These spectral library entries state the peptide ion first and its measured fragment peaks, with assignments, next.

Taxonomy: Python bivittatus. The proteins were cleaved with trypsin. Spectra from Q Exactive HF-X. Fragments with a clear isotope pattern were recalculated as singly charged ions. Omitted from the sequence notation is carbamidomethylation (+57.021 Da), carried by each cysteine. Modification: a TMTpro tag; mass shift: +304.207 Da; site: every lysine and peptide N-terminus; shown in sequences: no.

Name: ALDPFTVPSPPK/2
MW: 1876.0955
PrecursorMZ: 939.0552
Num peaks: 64
167.081 1 internal PS-H2O
185.092 1 internal PS
217.134 1 internal PF-CO
230.170 7
232.177 1
233.180 2
245.128 1 internal PF
305.214 5 intact tag
323.216 1
328.165 4 internal PFT-H2O
346.176 3 internal PFT
348.256 4 a1
376.251 21 b1
388.288 2
427.234 2
443.193 2
445.244 1 internal PFTV
451.320 18 y1
461.341 2 a2
485.290 2
488.301 2
489.335 14 b2
490.307 2
542.261 1
548.373 15 y2
603.360 2
604.363 97 b3
627.415 3 y3-H2O
644.422 2
645.425 100 y3
669.375 2
672.386 1
674.392 1
701.415 3 b4
732.458 10 y4
742.442 3
811.500 4 y5-H2O
820.489 3 a5
828.508 1
829.510 60 y5
848.484 10 b5
905.501 3
921.536 2 a6
928.578 6 y6
931.521 17 b6-H2O
949.531 16 b6
976.579 1
1002.594 2
1004.574 3
1020.605 4 a7
1029.628 2 y7
1030.587 16 b7-H2O
1048.600 16 b7
1113.612 2
1117.625 4
1214.673 2 b9-H2O
1232.685 4 b9
1255.736 2 y9-H2O
1273.748 14 y9
1388.776 1 y10
1715.965 4
1720.979 8
1859.095 1
1877.102 14 prec
Assignment confidence: 0.99

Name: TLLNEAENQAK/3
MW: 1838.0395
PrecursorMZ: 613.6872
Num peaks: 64
110.072 17
136.076 4
155.081 7
173.092 5 internal EA-CO
175.119 3
181.061 3
183.076 6 internal EA-H2O
201.087 11 internal EA
209.056 5
216.098 5 internal NE-CO
226.082 32 internal NE-H2O
227.066 3
228.134 9 internal LN
230.170 11
233.180 6
243.109 10 internal NQ
244.093 29 internal NE
251.113 4
252.097 4
280.093 3
297.119 5 internal NEA-H2O
298.104 3
305.214 15 intact tag
315.130 6 internal NEA
323.225 8
337.114 7
340.150 4
354.141 3
363.130 6
388.251 3
388.288 11
406.262 27 b1
426.162 3
450.317 3
451.320 100 y1
491.352 5 a2
501.336 8 b2-H2O
519.347 85 b2
522.358 88 y2
532.343 3
604.436 8 a3
632.405 7 y3-H2O
632.431 95 b3
633.390 12 y3-NH3
650.416 12 y3
660.400 3
718.479 4 a4
729.419 9
730.405 5
746.474 68 b4
747.431 6 y4-NH3
764.459 13 y4
830.494 4
847.522 7 a5
858.487 8 b5-NH3
875.517 61 b5
876.470 4 y5-NH3
893.502 5 y5
918.559 3 a6
929.529 5 b6-NH3
946.555 21 b6
1075.597 12 b7
1226.760 3
1317.698 4 b9
Assignment confidence: 0.99

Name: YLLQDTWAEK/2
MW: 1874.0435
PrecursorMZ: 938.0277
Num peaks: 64
110.072 24
136.076 23 imm(Y)
155.093 7
183.149 9
211.144 8
230.170 27
232.177 6
233.180 13
305.214 34 intact tag
323.225 12
364.150 7
374.207 4
388.288 8
390.304 22
418.299 43
440.283 9 a1
451.320 52 y1
468.278 29 b1
519.346 21
564.332 5
578.384 6
580.362 11 y2
581.362 29 b2
588.368 8
606.378 29
637.399 23
651.400 15 y3
677.415 10
694.446 18 b3
738.447 19
776.484 10
788.519 5
809.485 12
816.515 13
822.506 8 b4
837.480 8 y4
889.568 5
896.516 20
951.583 5
979.580 5
980.581 8
1004.595 5
1038.578 9 b6
1053.555 10 y6
1059.579 12
1066.611 8
1119.638 5
1137.649 7
1181.615 7 y7
1206.655 6 b7-H2O
1221.688 5
1224.657 5 b7
1238.695 6
1270.720 20
1295.697 12 b8
1356.750 6
1407.778 7 y9
1425.744 5
1458.801 12
1571.864 6
1714.940 40
1719.963 56
1858.071 7
1876.078 100
Assignment confidence: 0.99

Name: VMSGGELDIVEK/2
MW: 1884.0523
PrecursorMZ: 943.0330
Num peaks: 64
110.072 5
120.081 2
138.055 2
175.119 2
179.170 2
230.170 22
232.177 3
233.180 7
248.194 2
305.214 17 intact tag
323.225 6
376.288 9 a1
388.288 6
404.283 22 b1
406.261 2
434.257 12
451.320 27 y1
505.294 9
535.324 9 b2
547.370 2
548.373 79
562.352 2 y2-H2O
580.363 13 y2
622.355 5 b3
624.366 2
632.392 2
652.361 6
661.456 9
679.378 2 b4
679.431 11 y3
736.401 2 b5
774.540 2
781.405 8
792.516 10 y4
833.467 2
865.441 9 b6
896.432 17
907.541 5 y5
978.527 6 b7
989.631 4
997.479 5
1020.626 4 y6
1093.554 23 b8
1111.522 24
1196.613 6
1206.634 10 b9
1224.607 29
1263.712 4 y9
1305.704 9 b10
1309.697 3
1320.666 2
1337.691 20
1350.743 5 y10
1434.749 5 b11
1481.787 8 y11
1487.848 3
1580.846 2
1655.897 4
1706.900 3
1710.919 6
1724.920 16
1728.938 57
1867.048 7
1885.056 100 prec
Assignment confidence: 0.99

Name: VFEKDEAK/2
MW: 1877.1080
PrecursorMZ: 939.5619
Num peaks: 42
230.170 8
232.177 1
233.180 3
305.214 5 intact tag
376.288 3 a1
388.288 1
404.283 9 b1
451.320 6 y1
496.252 1
522.357 4 y2
551.352 2 b2
651.399 7 y3
680.394 2 b3
766.427 3 y4
1042.607 2
1066.584 1
1071.601 2
1112.696 2 b4
1198.728 4 y5
1200.644 1
1227.723 10 b5
1271.680 2
1313.703 1
1318.718 3
1327.771 3 y6
1356.765 5 b6
1416.781 1
1427.801 4 b7
1445.814 1
1474.839 9 y7
1492.830 2
1567.878 1
1573.908 4
1645.942 2
1648.953 5
1699.961 2
1703.977 5
1716.977 26
1721.993 53
1749.990 2
1860.105 3
1878.114 100 prec
Assignment confidence: 0.99

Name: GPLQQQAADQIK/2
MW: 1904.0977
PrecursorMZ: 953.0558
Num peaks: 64
179.170 1
230.170 14
232.177 3
233.180 6
257.124 1 internal QQ
305.214 9 intact tag
334.240 1 a1
339.202 2 internal PLQ
362.236 18 b1
388.287 3
419.257 2
451.320 36 y1
544.378 8 a3
564.404 11 y2
572.373 13 b3
589.399 3
672.436 3 a4
674.453 2 y3-H2O
675.436 7 y3-NH3
692.462 18 y3
700.431 19 b4
717.458 2
800.495 2 a5
800.951 1
807.489 10 y4
828.490 12 b5
845.516 2
852.421 2
878.527 11 y5
928.553 2 a6
944.053 3 prec-H2O++
949.563 11 y6
956.548 13 b6
999.591 1 a7
1027.585 14 b7
1053.510 2
1058.529 4
1060.596 3 y7-NH3
1077.622 6 y7
1098.623 8 b8
1188.655 3 y8-NH3
1196.623 2 b9-NH3
1205.680 6 y8
1213.649 21 b9
1230.676 2
1297.676 2
1313.709 2 a10
1316.712 2 y9-NH3
1333.739 3 y9
1341.707 10 b10
1426.796 1 a11
1454.792 10 b11
1519.814 1
1526.851 1 y11-NH3
1543.875 7 y11
1600.900 3
1672.933 2
1675.943 5
1726.947 4
1730.958 10
1743.969 27
1748.984 52
1888.081 13
1905.104 100 prec
Assignment confidence: 0.99